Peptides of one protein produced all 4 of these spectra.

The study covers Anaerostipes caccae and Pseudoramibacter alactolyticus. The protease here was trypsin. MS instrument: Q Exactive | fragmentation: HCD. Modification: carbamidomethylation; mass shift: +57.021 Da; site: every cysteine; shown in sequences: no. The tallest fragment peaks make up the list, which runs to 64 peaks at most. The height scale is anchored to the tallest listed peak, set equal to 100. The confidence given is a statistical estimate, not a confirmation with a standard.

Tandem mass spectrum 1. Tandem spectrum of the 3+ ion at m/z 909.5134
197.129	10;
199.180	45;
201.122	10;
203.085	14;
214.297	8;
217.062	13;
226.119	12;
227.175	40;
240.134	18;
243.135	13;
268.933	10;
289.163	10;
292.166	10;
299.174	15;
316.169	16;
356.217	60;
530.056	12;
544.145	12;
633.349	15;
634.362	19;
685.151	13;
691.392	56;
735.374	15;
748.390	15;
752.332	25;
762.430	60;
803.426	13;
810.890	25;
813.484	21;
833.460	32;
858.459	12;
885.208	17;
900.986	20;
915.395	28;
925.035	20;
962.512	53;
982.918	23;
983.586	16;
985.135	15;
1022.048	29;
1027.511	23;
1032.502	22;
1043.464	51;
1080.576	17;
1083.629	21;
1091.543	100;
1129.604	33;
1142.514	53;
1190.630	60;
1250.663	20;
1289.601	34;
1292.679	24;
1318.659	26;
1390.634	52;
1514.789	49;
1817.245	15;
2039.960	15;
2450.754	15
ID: IIEISKEIGKTPVQVEEAAGFVVNR
Assignment confidence: very high, 99%
Fragment assignments:
197.129	10 (int(PV));
199.180	45 (a2);
201.122	10 (int(IS));
203.085	14 (n/a);
214.297	8 (n/a);
217.062	13 (n/a);
226.119	12 (n/a);
227.175	40 (b2);
240.134	18 (n/a);
243.135	13 (int(IE));
268.933	10 (n/a);
289.163	10 (y2);
292.166	10 (n/a);
299.174	15 (n/a);
316.169	16 (n/a);
356.217	60 (b3);
530.056	12 (n/a);
544.145	12 (n/a);
633.349	15 (n/a);
634.362	19 (y5);
685.151	13 (n/a);
691.392	56 (y6);
735.374	15 (n/a);
748.390	15 (n/a);
752.332	25 (n/a);
762.430	60 (y7);
803.426	13 (n/a);
810.890	25 (n/a);
813.484	21 (b7);
833.460	32 (y8);
858.459	12 (n/a);
885.208	17 (n/a);
900.986	20 (y17^2+);
915.395	28 (n/a);
925.035	20 (n/a);
962.512	53 (y9);
982.918	23 (n/a);
983.586	16 (b9);
985.135	15 (n/a);
1022.048	29 (y19^2+);
1027.511	23 (n/a);
1032.502	22 (n/a);
1043.464	51 (n/a);
1080.576	17 (n/a);
1083.629	21 (n/a);
1091.543	100 (y10);
1129.604	33 (y21^2+);
1142.514	53 (n/a);
1190.630	60 (y11);
1250.663	20 (y23^2+);
1289.601	34 (n/a);
1292.679	24 (n/a);
1318.659	26 (y12);
1390.634	52 (n/a);
1514.789	49 (y14);
1817.245	15 (n/a);
2039.960	15 (n/a);
2450.754	15 (n/a)

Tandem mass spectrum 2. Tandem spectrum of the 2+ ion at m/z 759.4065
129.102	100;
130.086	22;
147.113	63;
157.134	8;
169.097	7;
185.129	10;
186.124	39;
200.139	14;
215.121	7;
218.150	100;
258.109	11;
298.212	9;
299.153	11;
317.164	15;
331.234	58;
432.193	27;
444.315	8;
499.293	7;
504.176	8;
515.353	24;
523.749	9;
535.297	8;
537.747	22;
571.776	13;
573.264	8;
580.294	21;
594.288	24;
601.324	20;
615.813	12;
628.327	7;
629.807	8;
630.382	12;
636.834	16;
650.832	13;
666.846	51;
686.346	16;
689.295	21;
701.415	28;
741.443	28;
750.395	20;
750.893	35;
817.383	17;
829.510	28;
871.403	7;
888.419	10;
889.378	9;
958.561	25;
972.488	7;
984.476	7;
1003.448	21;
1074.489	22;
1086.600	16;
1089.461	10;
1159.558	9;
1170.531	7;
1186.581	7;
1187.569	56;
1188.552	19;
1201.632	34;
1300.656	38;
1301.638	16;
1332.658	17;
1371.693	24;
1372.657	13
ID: GKMDQEKADAILAK
Assignment confidence: very high, 99%
Fragment assignments:
129.102	100 (y1-H2O);
130.086	22 (y1-NH3);
147.113	63 (y1);
157.134	8 (int(AI-CO));
169.097	7 (b2-NH3);
185.129	10 (int(AI));
186.124	39 (b2);
200.139	14 (y2-H2O);
215.121	7 (n/a);
218.150	100 (y2);
258.109	11 (int(QE));
298.212	9 (int(AIL));
299.153	11 (b3-H2O);
317.164	15 (b3);
331.234	58 (y3);
432.193	27 (b4);
444.315	8 (y4);
499.293	7 (n/a);
504.176	8 (int(MDQE));
515.353	24 (y5);
523.749	9 (n/a);
535.297	8 (y10-NH3^2+);
537.747	22 (b10^2+);
571.776	13 (n/a);
573.264	8 (n/a);
580.294	21 (n/a);
594.288	24 (b11^2+);
601.324	20 (y11^2+);
615.813	12 (n/a);
628.327	7 (n/a);
629.807	8 (n/a);
630.382	12 (y6);
636.834	16 (n/a);
650.832	13 (b12^2+);
666.846	51 (y12^2+);
686.346	16 (b13^2+);
689.295	21 (b6);
701.415	28 (y7);
741.443	28 (n/a);
750.395	20 (parent-H2O^2+);
750.893	35 (parent-NH3^2+);
817.383	17 (b7);
829.510	28 (y8);
871.403	7 (b8-NH3);
888.419	10 (b8);
889.378	9 (n/a);
958.561	25 (y9);
972.488	7 (n/a);
984.476	7 (n/a);
1003.448	21 (b9);
1074.489	22 (b10);
1086.600	16 (y10);
1089.461	10 (n/a);
1159.558	9 (n/a);
1170.531	7 (b11-NH3);
1186.581	7 (n/a);
1187.569	56 (b11);
1188.552	19 (n/a);
1201.632	34 (y11);
1300.656	38 (b12);
1301.638	16 (n/a);
1332.658	17 (n/a);
1371.693	24 (b13);
1372.657	13 (n/a)

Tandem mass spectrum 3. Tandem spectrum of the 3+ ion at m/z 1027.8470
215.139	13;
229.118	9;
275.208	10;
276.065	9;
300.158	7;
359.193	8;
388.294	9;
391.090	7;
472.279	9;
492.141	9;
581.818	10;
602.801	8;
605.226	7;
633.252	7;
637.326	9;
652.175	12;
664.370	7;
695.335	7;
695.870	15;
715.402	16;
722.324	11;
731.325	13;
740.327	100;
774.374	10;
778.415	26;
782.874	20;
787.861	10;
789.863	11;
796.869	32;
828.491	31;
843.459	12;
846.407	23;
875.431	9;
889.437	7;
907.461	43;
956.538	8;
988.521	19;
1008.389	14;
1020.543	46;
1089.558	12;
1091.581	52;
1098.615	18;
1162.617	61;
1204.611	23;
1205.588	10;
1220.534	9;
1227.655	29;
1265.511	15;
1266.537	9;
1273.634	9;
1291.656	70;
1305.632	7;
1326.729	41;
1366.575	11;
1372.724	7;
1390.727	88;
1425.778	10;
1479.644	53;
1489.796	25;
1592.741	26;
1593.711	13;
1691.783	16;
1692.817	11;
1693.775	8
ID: ITTGVKDICTDCDLVVEAAIENM(ox)EIKK
Assignment confidence: very high, 99%
Fragment assignments:
215.139	13 (b2);
229.118	9 (int(DI));
275.208	10 (y2);
276.065	9 (int(DC));
300.158	7 (int(VEA));
359.193	8 (int(TTGV));
388.294	9 (y3);
391.090	7 (n/a);
472.279	9 (b5);
492.141	9 (int(TDCD));
581.818	10 (y10^2+);
602.801	8 (b11^2+);
605.226	7 (n/a);
633.252	7 (n/a);
637.326	9 (y11-H2O^2+);
652.175	12 (n/a);
664.370	7 (y5);
695.335	7 (n/a);
695.870	15 (y12^2+);
715.402	16 (b7);
722.324	11 (n/a);
731.325	13 (b13-H2O^2+);
740.327	100 (b13^2+);
774.374	10 (n/a);
778.415	26 (y6);
782.874	20 (n/a);
787.861	10 (b14-H2O^2+);
789.863	11 (n/a);
796.869	32 (b14^2+);
828.491	31 (b8);
843.459	12 (y7-CH4SO);
846.407	23 (b15^2+);
875.431	9 (n/a);
889.437	7 (y7-H2O);
907.461	43 (y7);
956.538	8 (n/a);
988.521	19 (b9);
1008.389	14 (n/a);
1020.543	46 (y8);
1089.558	12 (b10);
1091.581	52 (y9);
1098.615	18 (y10-CH4SO);
1162.617	61 (y10);
1204.611	23 (b11);
1205.588	10 (n/a);
1220.534	9 (n/a);
1227.655	29 (y11-CH4SO);
1265.511	15 (n/a);
1266.537	9 (n/a);
1273.634	9 (y11-H2O);
1291.656	70 (y11);
1305.632	7 (y22^2+);
1326.729	41 (y12-CH4SO);
1366.575	11 (n/a);
1372.724	7 (y12-H2O);
1390.727	88 (y12);
1425.778	10 (n/a);
1479.644	53 (b13);
1489.796	25 (y13);
1592.741	26 (b14);
1593.711	13 (n/a);
1691.783	16 (b15);
1692.817	11 (n/a);
1693.775	8 (n/a)

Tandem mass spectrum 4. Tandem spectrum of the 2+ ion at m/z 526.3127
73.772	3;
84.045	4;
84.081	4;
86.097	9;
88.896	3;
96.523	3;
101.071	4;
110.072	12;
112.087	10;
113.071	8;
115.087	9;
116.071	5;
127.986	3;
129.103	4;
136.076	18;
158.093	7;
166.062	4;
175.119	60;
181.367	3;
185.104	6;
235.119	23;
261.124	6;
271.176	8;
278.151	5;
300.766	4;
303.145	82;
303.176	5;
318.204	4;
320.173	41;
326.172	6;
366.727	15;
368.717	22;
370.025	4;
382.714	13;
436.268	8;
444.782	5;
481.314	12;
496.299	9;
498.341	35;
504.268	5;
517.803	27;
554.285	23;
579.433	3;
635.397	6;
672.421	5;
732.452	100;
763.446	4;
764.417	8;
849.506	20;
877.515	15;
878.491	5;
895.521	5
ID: YRPHPLLR
Assignment confidence: very high, 99%
Fragment assignments:
73.772	3 (n/a);
84.045	4 (n/a);
84.081	4 (n/a);
86.097	9 (imm(L/I));
88.896	3 (n/a);
96.523	3 (n/a);
101.071	4 (n/a);
110.072	12 (imm(H));
112.087	10 (imm(R-NH3));
113.071	8 (n/a);
115.087	9 (n/a);
116.071	5 (n/a);
127.986	3 (n/a);
129.103	4 (n/a);
136.076	18 (imm(Y));
158.093	7 (y1-NH3);
166.062	4 (n/a);
175.119	60 (y1);
181.367	3 (n/a);
185.104	6 (n/a);
235.119	23 (int(PH));
261.124	6 (n/a);
271.176	8 (y2-NH3);
278.151	5 (n/a);
300.766	4 (n/a);
303.145	82 (b2-NH3);
303.176	5 (n/a);
318.204	4 (y5^2+);
320.173	41 (b2);
326.172	6 (b5^2+);
366.727	15 (y6^2+);
368.717	22 (n/a);
370.025	4 (n/a);
382.714	13 (b6^2+);
436.268	8 (y7-NH3^2+);
444.782	5 (y7^2+);
481.314	12 (y4-NH3);
496.299	9 (n/a);
498.341	35 (y4);
504.268	5 (n/a);
517.803	27 (parent-NH3^2+);
554.285	23 (b4);
579.433	3 (n/a);
635.397	6 (y5);
672.421	5 (n/a);
732.452	100 (y6);
763.446	4 (n/a);
764.417	8 (b6);
849.506	20 (a7);
877.515	15 (b7);
878.491	5 (n/a);
895.521	5 (n/a)

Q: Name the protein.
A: 3-hydroxybutyryl-CoA dehydrogenase (ANACAC_00254, B0M9N2, Anaerostipes caccae).

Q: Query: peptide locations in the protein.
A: GKMDQEKADAILAK (55-68), ITTGVKDICTDCDLVVEAAIENMEIKK (69-95), IIEISKEIGKTPVQVEEAAGFVVNR (162-186), YRPHPLLR (251-258).

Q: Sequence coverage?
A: 74 out of 279 residues (27%).